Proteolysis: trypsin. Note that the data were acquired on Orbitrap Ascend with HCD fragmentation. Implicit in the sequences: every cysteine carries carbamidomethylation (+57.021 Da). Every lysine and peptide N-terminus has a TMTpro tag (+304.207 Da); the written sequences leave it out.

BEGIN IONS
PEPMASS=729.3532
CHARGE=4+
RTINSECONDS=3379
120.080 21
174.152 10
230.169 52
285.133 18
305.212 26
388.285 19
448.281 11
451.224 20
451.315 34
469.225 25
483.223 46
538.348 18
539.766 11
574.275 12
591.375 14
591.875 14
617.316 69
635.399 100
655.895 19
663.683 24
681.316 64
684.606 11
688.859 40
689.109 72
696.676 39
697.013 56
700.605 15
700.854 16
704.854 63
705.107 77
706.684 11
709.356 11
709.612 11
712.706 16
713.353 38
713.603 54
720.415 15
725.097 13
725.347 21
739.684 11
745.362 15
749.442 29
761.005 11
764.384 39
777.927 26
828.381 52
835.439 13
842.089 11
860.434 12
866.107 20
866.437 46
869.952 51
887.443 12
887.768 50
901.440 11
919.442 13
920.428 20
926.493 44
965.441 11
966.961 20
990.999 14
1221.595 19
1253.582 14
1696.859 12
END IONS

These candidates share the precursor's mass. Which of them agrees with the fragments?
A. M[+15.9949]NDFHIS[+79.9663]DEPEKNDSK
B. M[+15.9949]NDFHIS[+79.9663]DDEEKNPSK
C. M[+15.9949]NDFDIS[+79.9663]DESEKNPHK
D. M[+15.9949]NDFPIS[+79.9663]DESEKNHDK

Answer: B

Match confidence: 99%
Fragment annotation:
  451.315 y1
  538.348 y2
  635.399 y3
  749.442 y4
  591.375 y5++
  655.895 y6++
  720.415 y7++
  777.927 y8++
  835.439 y9++
  745.362 y13+++
  681.316 b3
  828.381 b4
  965.441 b5
  483.223 b5++
  539.766 b6++
  869.952 y10-H3PO4++
  926.493 y11-H3PO4++
  966.961 y11-NH3++
  617.316 b3-CH4SO
  764.384 b4-CH4SO
  901.440 b5-CH4SO
  574.275 b7-H3PO4++
  704.854 parent-H3PO4++++
  713.353 parent-CH4SO++++
  725.097 parent-NH3++++
  120.080 imm(F)
  305.212 cleaved tag
  591.875 y5++ M+1
  705.107 parent-H3PO4++++ M+1
  713.603 parent-CH4SO++++ M+1
  725.347 parent-NH3++++ M+1